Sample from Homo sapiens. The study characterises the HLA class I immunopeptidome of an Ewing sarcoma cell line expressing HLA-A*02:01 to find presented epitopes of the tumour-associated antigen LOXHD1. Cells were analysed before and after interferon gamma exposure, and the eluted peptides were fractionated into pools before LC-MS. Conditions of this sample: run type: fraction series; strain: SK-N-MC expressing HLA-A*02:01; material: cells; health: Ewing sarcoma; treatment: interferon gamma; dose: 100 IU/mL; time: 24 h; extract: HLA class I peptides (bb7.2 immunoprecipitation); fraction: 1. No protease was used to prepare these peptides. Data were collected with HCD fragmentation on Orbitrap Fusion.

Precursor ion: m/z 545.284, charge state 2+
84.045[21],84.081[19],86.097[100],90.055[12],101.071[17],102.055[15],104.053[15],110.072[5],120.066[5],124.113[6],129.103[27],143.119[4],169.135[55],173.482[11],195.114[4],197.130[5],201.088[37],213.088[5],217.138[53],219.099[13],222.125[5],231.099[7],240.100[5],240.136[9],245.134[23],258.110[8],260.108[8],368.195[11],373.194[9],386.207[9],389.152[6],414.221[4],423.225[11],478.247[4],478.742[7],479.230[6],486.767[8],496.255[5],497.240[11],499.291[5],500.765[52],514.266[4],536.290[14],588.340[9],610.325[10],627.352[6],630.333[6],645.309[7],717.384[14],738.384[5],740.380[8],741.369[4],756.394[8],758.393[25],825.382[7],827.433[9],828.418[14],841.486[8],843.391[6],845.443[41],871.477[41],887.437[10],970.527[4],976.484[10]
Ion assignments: y(1)+ +A 90.055 | y(2)+ +E 219.099 | y(5)+ +KQI 588.340 | y(6)+ +E 717.384 | y(7)+ +Q 845.443 | y(7)++ 423.225 | y(8)+ +M 976.484 | b(2)+ +IM 245.134 | b(3)+ +Q 373.194 | b(5)+ +EK 630.333 | b(6)+ +Q 758.393 | b(7)+ +I 871.477 | b(8)++ +E 500.765 | y(2)-H2O+ 201.088 | y(7)-H2O+ 827.433 | y(7)-NH3+ 828.418 | y(7)-H2O++ 414.221 | b(6)-H2O+ 740.380 | b(6)-NH3+ 741.369 | a(2)+ 217.138 | internal-QE-H2O 240.100 | internal-QE 258.110 | internal-MQ 260.108 | internal-QEK-H2O 368.195 | internal-QEK 386.207 | internal-MQE 389.152 | internal-EKQI 499.291 | internal-QEKQ 514.266 | immonium E-H2O 84.045 | immonium K-NH3 84.081 | immonium L/I 86.097 | immonium Q 101.071 | immonium E 102.055 | immonium M 104.053
Top candidate: IMQEKQIEA, probability 99%
Modified residues: none; Molecular formula: C46H80N12O16S; Monoisotopic mass: 1088.5536 Da; Matched intensity: 70%; Bonds covered: 8 of 8; Protein: Centromere protein H (CENPH, Q9H3R5); Position in protein: 72-80; Organism: Homo sapiens; Measured neutral mass: 1088.553 Da; Stretches of unproven order: none